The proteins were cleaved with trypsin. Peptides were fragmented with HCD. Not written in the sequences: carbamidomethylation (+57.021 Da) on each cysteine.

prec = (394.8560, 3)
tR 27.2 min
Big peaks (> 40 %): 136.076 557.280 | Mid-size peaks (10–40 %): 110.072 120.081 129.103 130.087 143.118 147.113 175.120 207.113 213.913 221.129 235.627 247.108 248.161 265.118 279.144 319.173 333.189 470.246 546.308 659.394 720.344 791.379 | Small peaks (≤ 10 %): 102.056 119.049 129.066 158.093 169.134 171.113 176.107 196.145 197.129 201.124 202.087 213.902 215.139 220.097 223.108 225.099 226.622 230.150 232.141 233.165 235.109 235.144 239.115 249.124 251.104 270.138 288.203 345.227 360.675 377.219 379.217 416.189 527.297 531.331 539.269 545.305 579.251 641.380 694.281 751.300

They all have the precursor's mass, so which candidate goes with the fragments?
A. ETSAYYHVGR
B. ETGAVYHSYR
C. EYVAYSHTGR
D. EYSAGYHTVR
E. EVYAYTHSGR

C fits best.

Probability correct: 99%
Fragment assignments: imm Y at 136.076, y5 at 557.280, internal AY-CO at 207.113, y1 at 175.120, y3 at 333.189, a2 at 265.118, y6 at 720.344, y4 at 470.246, imm H at 110.072, y4++ at 235.627, internal VA-CO at 143.118, y5++ at 279.144, y7 at 791.379, internal SH at 225.099, internal AY at 235.109, y2 at 232.141, y5-H2O++ at 270.138, y6++ at 360.675, y1-NH3 at 158.093, internal VA at 171.113, y5-H2O at 539.269, y4-H2O++ at 226.622, a1 at 102.056, internal YS-CO at 223.108, internal YS at 251.104, internal HT at 239.115